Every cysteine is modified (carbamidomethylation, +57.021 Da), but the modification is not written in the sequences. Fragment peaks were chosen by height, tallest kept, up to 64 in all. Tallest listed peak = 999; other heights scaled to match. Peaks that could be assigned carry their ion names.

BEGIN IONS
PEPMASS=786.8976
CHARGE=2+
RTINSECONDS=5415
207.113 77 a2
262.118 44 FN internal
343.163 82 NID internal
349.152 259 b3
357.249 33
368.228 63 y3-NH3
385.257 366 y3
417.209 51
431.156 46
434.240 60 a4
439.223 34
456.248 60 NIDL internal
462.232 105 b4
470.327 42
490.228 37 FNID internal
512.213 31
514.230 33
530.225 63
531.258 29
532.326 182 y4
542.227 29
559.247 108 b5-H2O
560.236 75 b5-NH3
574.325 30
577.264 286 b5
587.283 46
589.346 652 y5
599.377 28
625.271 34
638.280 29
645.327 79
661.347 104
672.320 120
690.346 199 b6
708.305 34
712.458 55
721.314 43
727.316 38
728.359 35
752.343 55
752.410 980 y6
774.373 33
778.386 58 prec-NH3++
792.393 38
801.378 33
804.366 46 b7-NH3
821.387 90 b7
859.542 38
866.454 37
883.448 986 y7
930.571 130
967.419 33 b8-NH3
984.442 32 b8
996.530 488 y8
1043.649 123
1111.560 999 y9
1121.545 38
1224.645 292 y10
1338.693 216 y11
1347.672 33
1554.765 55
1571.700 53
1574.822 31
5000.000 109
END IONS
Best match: SFNIDLMYGFPLR, 99%
Mods: none
Theoretical neutral mass: 1571.7806 Da
Intensity explained: 79%
Bonds covered: 9 of 12
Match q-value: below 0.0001

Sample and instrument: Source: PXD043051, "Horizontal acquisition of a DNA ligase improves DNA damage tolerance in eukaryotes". Sample from Adineta vaga. Sample conditions: material: whole animal soluble protein extract. Cleavage enzyme: trypsin. Analysis was carried out on timsTOF Pro.